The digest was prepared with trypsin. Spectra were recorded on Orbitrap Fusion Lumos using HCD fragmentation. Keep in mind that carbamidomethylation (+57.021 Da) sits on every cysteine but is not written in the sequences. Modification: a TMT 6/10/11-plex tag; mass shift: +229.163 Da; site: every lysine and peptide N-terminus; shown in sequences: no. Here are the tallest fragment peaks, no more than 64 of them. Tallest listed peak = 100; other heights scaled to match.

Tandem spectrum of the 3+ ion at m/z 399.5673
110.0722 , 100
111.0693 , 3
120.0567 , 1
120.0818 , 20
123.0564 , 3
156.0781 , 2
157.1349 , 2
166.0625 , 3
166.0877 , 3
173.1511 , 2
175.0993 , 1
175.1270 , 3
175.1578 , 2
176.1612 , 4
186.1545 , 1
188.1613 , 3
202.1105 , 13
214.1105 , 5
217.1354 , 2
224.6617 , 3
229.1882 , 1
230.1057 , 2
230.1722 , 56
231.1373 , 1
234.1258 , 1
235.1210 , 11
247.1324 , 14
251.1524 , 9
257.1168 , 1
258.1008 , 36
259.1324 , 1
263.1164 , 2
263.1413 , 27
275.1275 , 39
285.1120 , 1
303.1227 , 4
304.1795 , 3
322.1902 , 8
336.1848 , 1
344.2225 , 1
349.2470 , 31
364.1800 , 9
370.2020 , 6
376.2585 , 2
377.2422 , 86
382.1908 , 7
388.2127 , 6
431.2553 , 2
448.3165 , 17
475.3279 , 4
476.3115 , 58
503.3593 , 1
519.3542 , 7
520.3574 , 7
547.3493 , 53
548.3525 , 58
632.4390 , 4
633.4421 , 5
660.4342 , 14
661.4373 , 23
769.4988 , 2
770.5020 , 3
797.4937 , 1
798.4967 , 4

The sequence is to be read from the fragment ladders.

The precursor appears at m/z 399.5673 with charge 3+; its neutral mass is 1195.680 Da.

The b-ion series, read from the N-terminus, with a start of 1.007 (one proton):
b1 377.2422: +376.2349 = F with the terminal +229.16
b2 476.3115: +99.0693 = V
b3 547.3493: +71.0378 = A
b4 660.4342: +113.0849 = L/I
b5 797.4937: +137.0595 = H
Delta mass, final b ion to full peptide (MH+ minus water): 381.18 = a gap, left open

What the steps support is FVALH[381.18 Da]; they leave the rest open. Any L could be I.

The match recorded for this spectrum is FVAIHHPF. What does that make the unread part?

HPF weighs 381.180, for the gap of 381.18.
The peptide's calculated mass is 1195.671 Da.

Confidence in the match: secure, 99%
What each peak is:
mz,ion
110.07,immonium H
120.08,immonium F
166.09,y1
230.17,cleaved tag
235.12,int(HP)
247.13,int(HH-28)
251.15,int(IH)
263.14,y2
275.13,int(HH)
322.19,int(AIH)
349.25,a1
377.24,b1
382.19,y3-18
388.21,int(IHH)
448.32,a2
476.31,b2
519.35,a3
547.35,b3
632.44,a4
660.43,b4
769.50,a5
797.49,b5